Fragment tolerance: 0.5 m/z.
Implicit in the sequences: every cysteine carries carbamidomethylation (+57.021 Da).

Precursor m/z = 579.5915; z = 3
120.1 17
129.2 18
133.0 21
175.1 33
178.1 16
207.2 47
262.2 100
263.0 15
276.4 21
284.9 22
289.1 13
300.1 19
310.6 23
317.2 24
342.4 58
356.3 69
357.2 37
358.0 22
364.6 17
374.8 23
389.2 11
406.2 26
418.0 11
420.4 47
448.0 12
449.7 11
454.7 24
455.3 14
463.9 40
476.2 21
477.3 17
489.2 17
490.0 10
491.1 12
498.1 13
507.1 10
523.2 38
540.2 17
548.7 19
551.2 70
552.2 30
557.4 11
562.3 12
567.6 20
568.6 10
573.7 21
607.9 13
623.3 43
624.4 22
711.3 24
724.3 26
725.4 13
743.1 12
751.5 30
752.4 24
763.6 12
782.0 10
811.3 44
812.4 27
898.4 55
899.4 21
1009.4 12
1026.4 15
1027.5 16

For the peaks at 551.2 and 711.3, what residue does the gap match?
They sit 160.1 apart, and that matches cysteine (C) with carbamidomethylation (residue mass 160.0).

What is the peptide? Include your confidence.
RCPHCQSSTFSVDR
Reliability: 0.99

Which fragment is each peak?
120.1 is F immonium, 129.2 is a1, 175.1 is y1, 276.4 is b4 2+, 289.1 is a2, 300.1 is b2-NH3, 317.2 is b2, 356.3 is b5 2+, 389.2 is y3, 406.2 is y7 2+, 420.4 is b6 2+, 449.7 is y8 2+, 454.7 is b7-H2O 2+, 463.9 is b7 2+, 476.2 is y4, 507.1 is b8 2+, 548.7 is b9-H2O 2+, 551.2 is b4, 552.2 is b4 13C, 573.7 is parent-H2O 3+, 623.3 is y5, 624.4 is y5 13C, 711.3 is b5, 724.3 is y6, 725.4 is y6 13C, 782.0 is b13 2+ or y13-H2O 2+, 811.3 is y7, 812.4 is y7 13C, 898.4 is y8, 899.4 is y8 13C, 1009.4 is y9-NH3, 1026.4 is y9

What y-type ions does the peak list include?
y1, y3, y4, y5, y6, y7, y8 and y9.

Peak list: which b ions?
b2, b4, b5, b6, b7 and b8.

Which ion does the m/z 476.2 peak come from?
That peak, m/z 476.2, is y4: the last 4 residues (SVDR), charge 1+.